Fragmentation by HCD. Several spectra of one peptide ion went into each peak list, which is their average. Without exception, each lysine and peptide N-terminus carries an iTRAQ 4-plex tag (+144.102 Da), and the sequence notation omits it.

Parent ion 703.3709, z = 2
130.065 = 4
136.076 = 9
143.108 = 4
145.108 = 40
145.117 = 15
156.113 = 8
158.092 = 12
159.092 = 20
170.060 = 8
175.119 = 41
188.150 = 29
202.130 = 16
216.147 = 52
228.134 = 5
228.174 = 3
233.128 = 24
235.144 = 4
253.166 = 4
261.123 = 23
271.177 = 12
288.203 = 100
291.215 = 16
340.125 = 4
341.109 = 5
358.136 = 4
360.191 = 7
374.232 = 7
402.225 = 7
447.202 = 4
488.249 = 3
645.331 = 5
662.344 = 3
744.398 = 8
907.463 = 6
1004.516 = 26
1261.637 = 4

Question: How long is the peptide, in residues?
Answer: Residues: 10.

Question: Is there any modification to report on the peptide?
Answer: No modification to report.

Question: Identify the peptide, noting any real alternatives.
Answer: {"AWPYVQNDLR": "near certain, 99%"}

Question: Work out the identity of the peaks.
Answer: 136.08 (imm. Y) | 145.11 (whole tag) | 158.09 (y1-NH3) | 159.09 (imm. W) | 175.12 (y1) | 188.15 (a1) | 216.15 (b1) | 228.13 (internal VQ) | 233.13 (internal PY-CO) | 261.12 (internal PY) | 271.18 (y2-NH3) | 288.20 (y2) | 358.14 (internal QND) | 360.19 (internal PYV) | 374.23 (a2) | 402.23 (b2) | 447.20 (internal WPY) | 488.25 (internal PYVQ) | 645.33 (y5) | 662.34 (b4) | 744.40 (y6) | 907.46 (y7) | 1004.52 (y8)

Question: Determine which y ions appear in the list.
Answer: y1, y2, y5, y6, y7 and y8.

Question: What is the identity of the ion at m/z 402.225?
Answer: m/z 402.225 = b2; the first 2 residues (AW), charge 1+.

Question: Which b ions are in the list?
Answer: b1, b2 and b4.

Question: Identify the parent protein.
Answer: Oxygen-evolving enhancer protein 3-1, chloroplastic (PSBQ1, Q9XFT3), residues 145 to 154 (not unique: other genes encoding it, 1).